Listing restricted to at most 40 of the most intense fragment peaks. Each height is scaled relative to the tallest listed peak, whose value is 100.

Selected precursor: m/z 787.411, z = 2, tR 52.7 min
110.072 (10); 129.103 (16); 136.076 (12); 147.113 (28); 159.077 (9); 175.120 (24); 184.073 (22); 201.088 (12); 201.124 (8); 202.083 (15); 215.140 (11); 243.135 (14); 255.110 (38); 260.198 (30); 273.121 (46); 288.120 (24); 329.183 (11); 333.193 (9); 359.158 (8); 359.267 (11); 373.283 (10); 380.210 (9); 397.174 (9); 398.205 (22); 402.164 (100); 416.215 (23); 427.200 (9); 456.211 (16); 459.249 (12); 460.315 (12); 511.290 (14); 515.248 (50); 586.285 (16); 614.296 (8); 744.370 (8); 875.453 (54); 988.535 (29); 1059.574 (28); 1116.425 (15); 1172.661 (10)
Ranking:
1) [Carbamyl]-ASAELALGENSEVLK (prob. 99%)
Share of listed intensity explained: 69%
Residues whose order the peaks leave open: A1-S2, G8-E12
Annotated peaks: y1-H2O = 129.103; y1 = 147.113; int(SA) = 159.077; b2-H2O = 184.073; int(AE) = 201.088; b2 = 202.083; int(EL-CO) = 215.140; int(EL) = 243.135; b3-H2O = 255.110; y2 = 260.198; b3 = 273.121; int(SAE) = 288.120; y3 = 359.267; b4 = 402.164; b5 = 515.248; b6 = 586.285; y8 = 875.453; y9 = 988.535; y10 = 1059.574; y11 = 1172.661

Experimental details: The sample was taken from Homo sapiens. Recorded for this sample: clinical group: histologically normal; time: adult; material: heart; extract: basic reversed-phase peptide fractionation; method: basic reversed-phase fractionation, LTQ Orbitrap Velos; fraction: 21. The sample was digested using trypsin. Fragmentation was carried out by HCD.